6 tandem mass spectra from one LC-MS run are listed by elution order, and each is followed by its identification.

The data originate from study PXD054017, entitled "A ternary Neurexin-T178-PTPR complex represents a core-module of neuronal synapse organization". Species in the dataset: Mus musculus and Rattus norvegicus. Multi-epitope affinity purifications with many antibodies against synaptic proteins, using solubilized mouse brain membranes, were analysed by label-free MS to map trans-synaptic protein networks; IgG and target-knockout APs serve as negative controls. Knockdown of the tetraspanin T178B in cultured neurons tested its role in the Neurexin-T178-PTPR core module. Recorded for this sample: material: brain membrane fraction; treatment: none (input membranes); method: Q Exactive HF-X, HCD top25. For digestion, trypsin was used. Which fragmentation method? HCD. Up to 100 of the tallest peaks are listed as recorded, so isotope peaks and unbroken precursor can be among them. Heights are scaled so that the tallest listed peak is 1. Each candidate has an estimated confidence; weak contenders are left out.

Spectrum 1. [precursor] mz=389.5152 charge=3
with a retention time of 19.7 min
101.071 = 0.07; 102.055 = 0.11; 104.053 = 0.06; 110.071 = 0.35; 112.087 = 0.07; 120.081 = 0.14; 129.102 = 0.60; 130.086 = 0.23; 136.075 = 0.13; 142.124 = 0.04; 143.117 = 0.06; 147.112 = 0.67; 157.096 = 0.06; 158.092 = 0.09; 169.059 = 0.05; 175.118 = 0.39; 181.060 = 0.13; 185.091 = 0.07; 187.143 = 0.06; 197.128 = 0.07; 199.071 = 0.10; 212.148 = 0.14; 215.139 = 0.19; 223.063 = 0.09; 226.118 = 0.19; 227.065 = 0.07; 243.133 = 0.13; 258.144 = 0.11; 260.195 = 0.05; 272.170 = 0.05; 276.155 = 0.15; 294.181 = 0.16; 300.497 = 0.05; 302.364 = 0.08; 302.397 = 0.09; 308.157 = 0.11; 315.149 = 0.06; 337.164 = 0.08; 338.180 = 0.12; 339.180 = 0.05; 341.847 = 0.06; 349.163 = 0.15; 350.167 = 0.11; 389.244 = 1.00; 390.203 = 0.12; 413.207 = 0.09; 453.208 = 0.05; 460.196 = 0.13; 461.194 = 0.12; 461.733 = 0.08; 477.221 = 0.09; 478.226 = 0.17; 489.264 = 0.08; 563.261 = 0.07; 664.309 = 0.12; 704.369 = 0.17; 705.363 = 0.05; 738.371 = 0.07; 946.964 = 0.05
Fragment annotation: 147.112: y1+ +K; 294.181: y2+ +F; 738.371: y6+; 413.207: y7++ +S; 461.733: y8++ +P; 308.157: y8+++; 129.102: y1-H2O+; 130.086: y1-NH3+; 227.065: b2-H2O+; 102.055: a1+; 120.081: Imm-F
Candidates:
* EDPSSNKDFK (0.95)
PTMs: none
Elemental formula: C49H75N13O20
Explained intensity: 28%
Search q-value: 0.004
Residues whose order the peaks leave open: E1-D2, S5-D8

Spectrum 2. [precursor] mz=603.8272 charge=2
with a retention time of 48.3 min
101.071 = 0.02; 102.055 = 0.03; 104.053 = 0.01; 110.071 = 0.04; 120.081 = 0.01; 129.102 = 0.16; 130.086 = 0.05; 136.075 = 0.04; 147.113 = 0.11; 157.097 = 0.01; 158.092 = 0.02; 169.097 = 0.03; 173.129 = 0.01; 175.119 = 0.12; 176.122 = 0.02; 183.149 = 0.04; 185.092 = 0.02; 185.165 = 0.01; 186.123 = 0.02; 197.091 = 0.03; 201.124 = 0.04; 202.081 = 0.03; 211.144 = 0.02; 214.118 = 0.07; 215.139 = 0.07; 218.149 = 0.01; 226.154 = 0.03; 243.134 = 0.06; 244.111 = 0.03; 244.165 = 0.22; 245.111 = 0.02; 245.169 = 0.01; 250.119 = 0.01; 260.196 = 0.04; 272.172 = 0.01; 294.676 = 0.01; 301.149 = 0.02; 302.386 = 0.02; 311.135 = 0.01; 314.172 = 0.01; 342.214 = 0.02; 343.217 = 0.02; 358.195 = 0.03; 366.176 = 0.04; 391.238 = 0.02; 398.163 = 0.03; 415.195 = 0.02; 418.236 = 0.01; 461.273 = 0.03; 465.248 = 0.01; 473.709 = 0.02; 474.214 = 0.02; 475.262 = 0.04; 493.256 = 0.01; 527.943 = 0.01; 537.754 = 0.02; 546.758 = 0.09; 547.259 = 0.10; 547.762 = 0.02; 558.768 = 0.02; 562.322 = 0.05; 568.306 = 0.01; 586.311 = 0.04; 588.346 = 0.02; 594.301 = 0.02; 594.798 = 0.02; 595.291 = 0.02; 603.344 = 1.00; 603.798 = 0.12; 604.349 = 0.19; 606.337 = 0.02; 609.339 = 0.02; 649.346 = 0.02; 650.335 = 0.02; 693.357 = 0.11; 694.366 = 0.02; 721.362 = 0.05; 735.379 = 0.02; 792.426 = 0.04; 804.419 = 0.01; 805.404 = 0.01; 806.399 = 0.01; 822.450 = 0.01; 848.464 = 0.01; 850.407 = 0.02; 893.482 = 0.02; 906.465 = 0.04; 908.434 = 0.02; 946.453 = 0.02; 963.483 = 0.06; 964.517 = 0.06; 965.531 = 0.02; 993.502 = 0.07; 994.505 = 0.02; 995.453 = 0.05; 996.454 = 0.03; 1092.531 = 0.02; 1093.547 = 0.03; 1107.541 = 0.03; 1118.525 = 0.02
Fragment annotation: 147.113: y1+ +K; 244.165: y2+ +P; 609.339: y5+ +HID; 822.450: y7+ +NV; 893.482: y8+ +A; 964.517: y9+ +A; 1093.547: y10+ +E; 243.134: b2+ +IE; 314.172: b3+ +A; 735.379: b7+; 848.464: b8+ +I; 963.483: b9+ +D; 129.102: y1-H2O+; 130.086: y1-NH3+; 226.154: y2-H2O+; 804.419: y7-H2O+; 805.404: y7-NH3+; 946.453: b9-NH3+; 215.139: a2+; 366.176: int HID; 465.248: int VHID; 102.055: Imm-E; 110.071: Imm-H; 245.169: y2+ isotope; 965.531: y9+ isotope
Candidates:
* IEAANVHIDPK (0.98)
PTMs: none
Elemental formula: C53H87N15O17
Explained intensity: 26%
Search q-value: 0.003
From protein: Cadherin-11 (Cdh11, P55288)
Residues whose order the peaks leave open: N5-V6
Looks chimeric with: VNSNVMTSNLK, 2+, precursor 603.81. Ions: 214.118: b2+; 260.196: y2+; 301.149: b3+; 415.195: b4+; 461.273: y4+; 562.322: y5+; 693.357: y6+; 792.426: y7+; 906.465: y8+; 993.502: y9+; 1107.541: y10+

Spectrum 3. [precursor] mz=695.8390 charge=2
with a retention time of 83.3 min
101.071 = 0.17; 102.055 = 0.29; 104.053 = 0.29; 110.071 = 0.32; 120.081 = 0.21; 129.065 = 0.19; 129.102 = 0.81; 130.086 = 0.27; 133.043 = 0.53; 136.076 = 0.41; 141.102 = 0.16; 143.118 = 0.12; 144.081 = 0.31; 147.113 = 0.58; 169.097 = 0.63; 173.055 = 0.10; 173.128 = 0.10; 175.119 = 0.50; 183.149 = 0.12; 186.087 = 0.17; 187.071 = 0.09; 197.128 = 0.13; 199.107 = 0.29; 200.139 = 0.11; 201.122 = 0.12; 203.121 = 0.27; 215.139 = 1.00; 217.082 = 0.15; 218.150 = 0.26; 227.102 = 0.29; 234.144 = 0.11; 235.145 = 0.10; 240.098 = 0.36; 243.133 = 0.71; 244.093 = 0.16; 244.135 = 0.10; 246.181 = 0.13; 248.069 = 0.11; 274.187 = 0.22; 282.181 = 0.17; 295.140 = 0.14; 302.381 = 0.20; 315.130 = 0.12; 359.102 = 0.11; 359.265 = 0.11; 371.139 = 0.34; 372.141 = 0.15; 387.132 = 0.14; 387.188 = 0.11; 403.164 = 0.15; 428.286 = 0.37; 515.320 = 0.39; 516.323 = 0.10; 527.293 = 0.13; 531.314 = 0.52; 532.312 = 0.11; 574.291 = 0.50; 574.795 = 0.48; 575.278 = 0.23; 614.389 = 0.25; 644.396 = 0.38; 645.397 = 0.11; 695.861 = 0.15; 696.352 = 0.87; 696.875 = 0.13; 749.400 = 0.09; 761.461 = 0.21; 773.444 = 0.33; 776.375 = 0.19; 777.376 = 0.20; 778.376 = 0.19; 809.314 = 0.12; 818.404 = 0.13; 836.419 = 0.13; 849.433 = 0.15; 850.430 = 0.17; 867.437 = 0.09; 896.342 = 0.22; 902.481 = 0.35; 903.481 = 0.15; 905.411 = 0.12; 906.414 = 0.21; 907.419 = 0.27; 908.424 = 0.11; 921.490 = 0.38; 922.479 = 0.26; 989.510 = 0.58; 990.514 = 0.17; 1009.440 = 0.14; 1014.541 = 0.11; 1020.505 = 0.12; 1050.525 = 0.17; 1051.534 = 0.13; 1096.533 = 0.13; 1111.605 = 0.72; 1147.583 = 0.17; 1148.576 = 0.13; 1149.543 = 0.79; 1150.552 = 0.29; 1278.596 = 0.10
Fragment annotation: 147.113: y1+ +K; 218.150: y2+ +A; 428.286: y4+ +PL; 515.320: y5+ +S; 614.389: y6+ +V; 761.461: y7+ +F; 921.490: y8+ +C[+57.0215]; 1050.525: y9+ +E; 1147.583: y10+ +P; 574.291: y10++; 173.055: b2+ +GD; 244.093: b3+ +A; 129.102: y1-H2O+; 130.086: y1-NH3+; 200.139: y2-H2O+; 201.122: y2-NH3+; 102.055: Imm-E; 120.081: Imm-F; 133.043: Imm-C(cam); 516.323: y5+ isotope; 574.795: y10++ isotope; 922.479: y8+ isotope; 1051.534: y9+ isotope; 1148.576: y10+ isotope
Candidates:
* GDAPEC[+57.0215]FVSPLAK (0.99)
PTMs: carbamidomethylation on C6
Elemental formula: C61H95N15O20S
Explained intensity: 28%
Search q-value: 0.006
From protein: Monofunctional C1-tetrahydrofolate synthase, mitochondrial (Mthfd1l, Q3V3R1)
Residues whose order the peaks leave open: G1-D2, P10-L11

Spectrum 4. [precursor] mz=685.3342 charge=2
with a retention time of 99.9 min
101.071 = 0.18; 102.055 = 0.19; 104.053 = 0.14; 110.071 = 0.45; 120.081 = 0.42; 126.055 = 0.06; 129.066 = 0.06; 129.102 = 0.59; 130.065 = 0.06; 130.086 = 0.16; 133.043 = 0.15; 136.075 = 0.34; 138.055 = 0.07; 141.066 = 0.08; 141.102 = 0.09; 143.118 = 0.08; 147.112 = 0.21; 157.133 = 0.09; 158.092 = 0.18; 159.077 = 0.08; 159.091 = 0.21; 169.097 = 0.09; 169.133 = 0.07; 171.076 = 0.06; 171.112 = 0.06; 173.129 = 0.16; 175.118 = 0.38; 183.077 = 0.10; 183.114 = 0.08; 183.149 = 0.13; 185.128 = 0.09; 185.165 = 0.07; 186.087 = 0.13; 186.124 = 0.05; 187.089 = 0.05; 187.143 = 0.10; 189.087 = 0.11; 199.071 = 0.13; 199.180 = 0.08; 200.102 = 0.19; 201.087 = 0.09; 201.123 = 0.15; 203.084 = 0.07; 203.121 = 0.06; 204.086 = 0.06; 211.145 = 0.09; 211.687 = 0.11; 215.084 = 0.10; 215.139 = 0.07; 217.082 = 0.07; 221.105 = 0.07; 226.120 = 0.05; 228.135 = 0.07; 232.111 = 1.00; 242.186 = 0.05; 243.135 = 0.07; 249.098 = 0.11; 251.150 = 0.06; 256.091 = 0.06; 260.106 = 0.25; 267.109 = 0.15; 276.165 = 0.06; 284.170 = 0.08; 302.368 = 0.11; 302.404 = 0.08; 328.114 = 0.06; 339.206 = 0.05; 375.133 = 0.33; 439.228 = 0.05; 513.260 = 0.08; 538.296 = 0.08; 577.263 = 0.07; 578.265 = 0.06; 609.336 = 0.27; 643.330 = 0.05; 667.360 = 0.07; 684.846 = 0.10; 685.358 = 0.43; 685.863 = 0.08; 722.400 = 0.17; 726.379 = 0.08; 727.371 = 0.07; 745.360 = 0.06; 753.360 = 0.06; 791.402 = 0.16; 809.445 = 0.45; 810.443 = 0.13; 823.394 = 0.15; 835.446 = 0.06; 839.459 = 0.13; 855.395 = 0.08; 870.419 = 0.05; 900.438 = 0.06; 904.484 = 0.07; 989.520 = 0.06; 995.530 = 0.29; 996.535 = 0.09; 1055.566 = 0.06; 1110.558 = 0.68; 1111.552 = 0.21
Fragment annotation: 175.118: y1+ +R; 276.165: y2+ +T; 439.228: y3+ +Y; 538.296: y4+ +V; 609.336: y5+ +A; 809.445: y7+ +SI; 995.530: y8+ +W; 1110.558: y9+ +D; 260.106: b2+ +C[+57.0215]V; 375.133: b3+ +D; 158.092: y1-NH3+; 133.043: a1+; 232.111: a2+; 136.075: Imm-Y; 159.091: Imm-W; 810.443: y7+ isotope; 996.535: y8+ isotope; 1111.552: y9+ isotope
Candidates:
* C[+57.0215]VDWSIAVYTR (0.95)
PTMs: carbamidomethylation on C1
Elemental formula: C61H92N16O18S
Explained intensity: 37%
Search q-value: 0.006
Residues whose order the peaks leave open: C1-V2, S5-I6

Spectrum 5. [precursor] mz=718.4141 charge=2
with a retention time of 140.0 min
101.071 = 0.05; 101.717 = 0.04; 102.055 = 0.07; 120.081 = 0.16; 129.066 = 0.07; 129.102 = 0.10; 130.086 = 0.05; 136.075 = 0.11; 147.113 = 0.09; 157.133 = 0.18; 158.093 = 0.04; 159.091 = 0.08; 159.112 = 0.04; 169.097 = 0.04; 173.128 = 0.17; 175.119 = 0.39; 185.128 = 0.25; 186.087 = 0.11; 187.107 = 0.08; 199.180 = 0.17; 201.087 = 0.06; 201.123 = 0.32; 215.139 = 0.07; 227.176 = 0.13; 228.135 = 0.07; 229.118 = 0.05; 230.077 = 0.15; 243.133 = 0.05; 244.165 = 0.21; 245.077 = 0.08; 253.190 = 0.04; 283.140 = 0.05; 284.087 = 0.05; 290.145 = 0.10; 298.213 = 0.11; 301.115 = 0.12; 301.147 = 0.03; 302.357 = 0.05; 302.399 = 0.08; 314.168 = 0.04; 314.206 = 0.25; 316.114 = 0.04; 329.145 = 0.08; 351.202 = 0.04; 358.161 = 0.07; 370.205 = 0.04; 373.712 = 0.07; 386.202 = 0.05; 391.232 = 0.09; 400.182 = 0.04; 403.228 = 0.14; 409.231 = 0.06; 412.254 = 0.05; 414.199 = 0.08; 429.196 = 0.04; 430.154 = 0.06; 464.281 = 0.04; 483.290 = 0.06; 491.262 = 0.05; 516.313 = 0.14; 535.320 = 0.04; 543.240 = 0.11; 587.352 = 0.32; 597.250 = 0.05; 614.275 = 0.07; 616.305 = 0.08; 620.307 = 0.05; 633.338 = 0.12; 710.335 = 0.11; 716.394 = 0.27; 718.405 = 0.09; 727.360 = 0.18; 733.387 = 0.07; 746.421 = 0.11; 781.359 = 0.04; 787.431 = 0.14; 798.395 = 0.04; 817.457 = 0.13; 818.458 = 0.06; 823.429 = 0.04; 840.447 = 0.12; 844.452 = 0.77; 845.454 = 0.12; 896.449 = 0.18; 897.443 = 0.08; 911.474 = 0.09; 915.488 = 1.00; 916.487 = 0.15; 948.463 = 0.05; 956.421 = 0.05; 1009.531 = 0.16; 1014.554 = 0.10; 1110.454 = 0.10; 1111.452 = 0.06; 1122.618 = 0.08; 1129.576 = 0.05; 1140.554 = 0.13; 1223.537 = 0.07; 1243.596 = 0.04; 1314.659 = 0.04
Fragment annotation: 147.113: y1+ +K; 491.262: y4+ +NMV; 620.307: y5+ +E; 733.387: y6+ +L; 896.449: y7+ +Y; 1009.531: y8+ +L; 1122.618: y9+ +I; 201.123: b2+ +SL; 314.206: b3+ +L; 129.102: y1-H2O+; 130.086: y1-NH3+; 173.128: a2+; 718.405: p++; 102.055: Imm-E; 136.075: Imm-Y; 897.443: y7+ isotope
Candidates:
* SLLILYLENMVK (0.90)
PTMs: none
Elemental formula: C67H114N14O18S
Explained intensity: 17%
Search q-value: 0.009
Residues whose order the peaks leave open: S1-L2, N9-V11

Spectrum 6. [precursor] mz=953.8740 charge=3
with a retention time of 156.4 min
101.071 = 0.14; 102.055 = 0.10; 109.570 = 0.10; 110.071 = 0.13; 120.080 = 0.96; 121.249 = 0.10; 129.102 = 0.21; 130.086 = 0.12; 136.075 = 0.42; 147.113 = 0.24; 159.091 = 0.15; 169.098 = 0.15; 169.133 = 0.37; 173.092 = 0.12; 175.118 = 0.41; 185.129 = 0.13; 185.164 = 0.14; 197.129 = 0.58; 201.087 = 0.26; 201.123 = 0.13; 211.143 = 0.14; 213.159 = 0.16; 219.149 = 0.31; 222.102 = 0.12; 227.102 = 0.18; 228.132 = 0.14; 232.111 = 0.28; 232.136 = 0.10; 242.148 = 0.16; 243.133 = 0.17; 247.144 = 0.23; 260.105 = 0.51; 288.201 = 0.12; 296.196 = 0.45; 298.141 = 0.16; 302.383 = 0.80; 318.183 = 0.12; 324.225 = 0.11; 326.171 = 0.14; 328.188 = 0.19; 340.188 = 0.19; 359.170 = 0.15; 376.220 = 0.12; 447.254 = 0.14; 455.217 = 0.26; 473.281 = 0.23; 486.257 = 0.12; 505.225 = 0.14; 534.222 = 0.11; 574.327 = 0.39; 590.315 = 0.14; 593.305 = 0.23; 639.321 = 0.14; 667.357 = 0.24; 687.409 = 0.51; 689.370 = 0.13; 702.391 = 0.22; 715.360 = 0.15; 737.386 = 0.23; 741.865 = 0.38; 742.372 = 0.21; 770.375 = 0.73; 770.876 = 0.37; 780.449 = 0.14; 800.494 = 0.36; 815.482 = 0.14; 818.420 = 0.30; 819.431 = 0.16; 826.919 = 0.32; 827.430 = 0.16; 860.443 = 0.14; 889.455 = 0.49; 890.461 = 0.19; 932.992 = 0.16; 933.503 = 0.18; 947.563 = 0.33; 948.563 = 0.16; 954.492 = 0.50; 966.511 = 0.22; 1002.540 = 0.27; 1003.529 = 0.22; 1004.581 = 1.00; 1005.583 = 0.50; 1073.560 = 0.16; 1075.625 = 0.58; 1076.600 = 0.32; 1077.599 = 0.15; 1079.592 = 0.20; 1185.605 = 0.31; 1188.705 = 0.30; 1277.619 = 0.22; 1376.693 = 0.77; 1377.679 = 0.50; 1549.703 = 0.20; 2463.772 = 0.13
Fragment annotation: 175.118: y1+ +R; 288.201: y2+ +L; 473.281: y4+ +NA; 574.327: y5+ +T; 687.409: y6+ +I; 800.494: y7+ +L; 947.563: y8+ +F; 1004.581: y9+ +G; 1075.625: y10+ +A; 1188.705: y11+ +L; 1277.619: b11+; 639.321: b11++; 1376.693: b12+ +V; 737.386: b13++ +P; 889.455: b8-NH3+; 242.148: int LAG; 296.196: int VPV; 318.183: int GFL; 101.071: Imm-Q; 110.071: Imm-H; 120.080: Imm-F; 136.075: Imm-Y; 890.461: b8-NH3+ isotope; 948.563: y8+ isotope; 1005.583: y9+ isotope; 1377.679: b12+ isotope
Candidates:
* FTVQSVMLHYAVPVVLAGFLITNALR (0.98)
PTMs: none
Elemental formula: C135H215N33O33S
Explained intensity: 39%
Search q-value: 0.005
Residues whose order the peaks leave open: F1-A11, N23-A24